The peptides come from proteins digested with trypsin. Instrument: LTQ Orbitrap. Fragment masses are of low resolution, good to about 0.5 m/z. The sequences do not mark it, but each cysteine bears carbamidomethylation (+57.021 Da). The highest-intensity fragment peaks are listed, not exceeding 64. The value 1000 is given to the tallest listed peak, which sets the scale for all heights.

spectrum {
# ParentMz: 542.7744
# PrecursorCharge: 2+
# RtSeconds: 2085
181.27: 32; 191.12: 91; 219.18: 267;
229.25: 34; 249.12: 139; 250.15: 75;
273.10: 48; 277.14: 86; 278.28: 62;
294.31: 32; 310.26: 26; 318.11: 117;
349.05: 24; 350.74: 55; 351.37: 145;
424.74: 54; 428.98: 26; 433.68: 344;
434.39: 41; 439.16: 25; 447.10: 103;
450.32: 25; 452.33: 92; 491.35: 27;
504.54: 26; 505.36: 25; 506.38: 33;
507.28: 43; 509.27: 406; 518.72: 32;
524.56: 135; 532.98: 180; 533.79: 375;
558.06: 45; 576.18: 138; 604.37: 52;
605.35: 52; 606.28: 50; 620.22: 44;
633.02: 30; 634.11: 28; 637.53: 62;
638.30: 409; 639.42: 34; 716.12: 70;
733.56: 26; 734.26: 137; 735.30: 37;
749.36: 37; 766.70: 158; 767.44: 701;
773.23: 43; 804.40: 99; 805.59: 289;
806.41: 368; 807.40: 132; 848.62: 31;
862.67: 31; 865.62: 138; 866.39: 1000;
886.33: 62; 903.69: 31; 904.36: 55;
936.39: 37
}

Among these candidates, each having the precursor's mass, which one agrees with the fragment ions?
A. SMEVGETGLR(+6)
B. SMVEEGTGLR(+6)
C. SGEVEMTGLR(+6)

Which one? B, SMVEEGTGLR(+6).

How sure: almost certain, 99%
Ion assignments: 294.31 y2; 351.37 y3; 452.33 y4; 509.27 y5; 638.30 y6; 767.44 y7; 866.39 y8; 433.68 y8^2+; 219.18 b2; 318.11 b3; 447.10 b4; 576.18 b5; 734.26 b7; 904.36 b9; 277.14 y2-NH3; 491.35 y5-H2O; 620.22 y6-H2O; 749.36 y7-H2O; 773.23 b8-H2O; 886.33 b9-H2O; 191.12 a2; 533.79 p-H2O^2+; 639.42 y6 iso1; 735.30 b7 iso1